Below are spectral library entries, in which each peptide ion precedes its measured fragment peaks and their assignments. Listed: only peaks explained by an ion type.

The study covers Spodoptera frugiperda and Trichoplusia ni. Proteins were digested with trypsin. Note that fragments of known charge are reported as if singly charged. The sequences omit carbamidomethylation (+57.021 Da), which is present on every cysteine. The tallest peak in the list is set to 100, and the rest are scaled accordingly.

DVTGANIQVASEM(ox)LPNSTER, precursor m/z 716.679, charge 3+
peak(175.119, 5) y1+
peak(187.108, 32) a2+
peak(212.102, 1) internal PN
peak(215.103, 12) b2+
peak(242.150, 2) internal IQ
peak(243.109, 2) internal GAN
peak(277.086, 1) internal EM(ox)
peak(299.135, 1) internal PNS
peak(316.151, 4) b3+
peak(343.658, 1) y6-NH3++
peak(344.157, 5) internal TGAN
peak(356.194, 5) internal NIQ
peak(364.120, 4) internal SEM(ox)
peak(405.207, 1) y3+
peak(416.214, 1) a5+
peak(435.152, 1) internal ASEM(ox)
peak(444.213, 2) b5+
peak(492.243, 4) y4+
peak(558.254, 1) b6+
peak(606.285, 5) y5+
peak(671.342, 5) b7+
peak(686.307, 2) y6-NH3+
peak(703.338, 100) y6+
peak(782.368, 2) b8-NH3+
peak(799.401, 2) b8+
peak(816.422, 16) y7+
peak(881.438, 2) b9-NH3+
peak(898.460, 4) b9+
peak(899.461, 5) y8-CH4SO+
peak(963.457, 7) y8+
peak(1028.509, 1) y9-CH4SO+
peak(1092.511, 2) y9+
peak(1115.539, 8) y10-CH4SO+
peak(1179.540, 12) y10+
peak(1186.578, 9) y11-CH4SO+
peak(1232.553, 2) y11-H2O+
peak(1250.566, 11) y11+
peak(1349.641, 6) y12+
Conf.: secure

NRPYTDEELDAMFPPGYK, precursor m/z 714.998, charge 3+
peak(120.081, 11) imm(F)
peak(136.075, 3) imm(Y)
peak(217.081, 3) internal TD
peak(217.133, 3) internal FP-CO
peak(229.118, 4) internal LD
peak(245.077, 3) internal DE
peak(245.127, 3) internal FP
peak(254.125, 6) b2-NH3+
peak(271.152, 12) b2+
peak(300.155, 3) internal LDA
peak(367.198, 3) y3+
peak(415.197, 4) internal PPGY
peak(447.224, 3) y4-NH3+
peak(464.250, 20) y4+
peak(531.268, 6) b4+
peak(559.762, 3) b9++
peak(561.304, 100) y5+
peak(632.316, 8) b5+
peak(708.373, 38) y6+
peak(735.282, 3) internal PYTDEE
peak(747.343, 27) b6+
peak(839.411, 16) y7+
peak(848.390, 4) a7+
peak(876.385, 41) b7+
peak(910.451, 16) y8+
peak(977.435, 13) a8+
peak(987.415, 4) b8-H2O+
peak(1005.428, 98) b8+
peak(1025.475, 29) y9+
peak(1118.516, 8) b9+
peak(1138.555, 4) y10+
peak(1233.541, 24) b10+
peak(1304.576, 24) b11+
peak(1407.617, 3) a12+
peak(1435.618, 9) b12+
Conf.: secure

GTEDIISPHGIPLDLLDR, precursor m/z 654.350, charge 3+
peak(131.081, 9) a2+
peak(141.066, 14) b2-H2O+
peak(159.077, 12) b2+
peak(175.119, 8) y1+
peak(195.088, 3) internal HG
peak(201.123, 6) internal IS
peak(227.065, 3) internal ED-H2O
peak(235.119, 8) internal PH
peak(245.077, 8) internal ED
peak(270.109, 9) b3-H2O+
peak(292.142, 2) internal PHG
peak(308.171, 8) internal HGI
peak(358.164, 3) internal EDI
peak(379.176, 3) internal SPHG
peak(385.137, 4) b4-H2O+
peak(403.148, 8) b4+
peak(405.227, 6) internal PHGI
peak(421.246, 2) y7++
peak(495.236, 2) b10-H2O++
peak(498.226, 5) b5-H2O+
peak(516.317, 13) y4+
peak(614.344, 9) y11-H2O++
peak(631.346, 9) y5+
peak(744.417, 3) y6+
peak(837.465, 12) y15++
peak(841.480, 100) y7+
peak(954.558, 8) y8+
peak(1011.583, 46) y9+
peak(1148.647, 42) y10+
peak(1245.699, 62) y11+
peak(1332.726, 21) y12+
peak(1445.814, 24) y13+
peak(1558.902, 9) y14+
peak(1802.955, 11) y16+
Conf.: secure

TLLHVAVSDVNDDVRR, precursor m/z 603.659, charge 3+
peak(171.114, 4) internal VA
peak(175.119, 3) y1+
peak(187.144, 28) a2+
peak(209.139, 5) internal HV-CO
peak(215.140, 19) b2+
peak(215.648, 5) y3++
peak(223.155, 3) internal LH-CO
peak(237.136, 9) internal HV
peak(251.150, 13) internal LH
peak(350.219, 4) internal LHV
peak(430.289, 5) y3+
peak(465.281, 5) b4+
peak(545.316, 3) y4+
peak(873.450, 28) y7+
peak(1174.578, 16) y10+
peak(1245.621, 98) y11+
peak(1344.689, 100) y12+
peak(1481.744, 57) y13+
peak(1594.835, 55) y14+
Conf.: secure

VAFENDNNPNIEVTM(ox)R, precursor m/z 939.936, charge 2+
peak(120.081, 28) imm(F)
peak(143.118, 4) a2+
peak(171.113, 9) b2+
peak(277.118, 8) internal FE
peak(318.183, 8) b3+
peak(359.204, 5) y3-CH4SO+
peak(423.205, 22) y3+
peak(447.232, 4) b4+
peak(506.190, 7) internal FEND
peak(522.270, 9) y4+
peak(587.318, 16) y5-CH4SO+
peak(651.315, 25) y5+
peak(659.277, 6) b6-NH3+
peak(764.390, 7) y6+
peak(878.443, 7) y7+
peak(887.355, 6) b8-NH3+
peak(911.498, 97) y8-CH4SO+
peak(957.480, 5) y8-H2O+
peak(975.497, 100) y8+
peak(1072.523, 5) y9-NH3+
peak(1089.551, 8) y9+
peak(1139.588, 22) y10-CH4SO+
peak(1203.585, 13) y10+
peak(1368.658, 21) y12-CH4SO+
Conf.: secure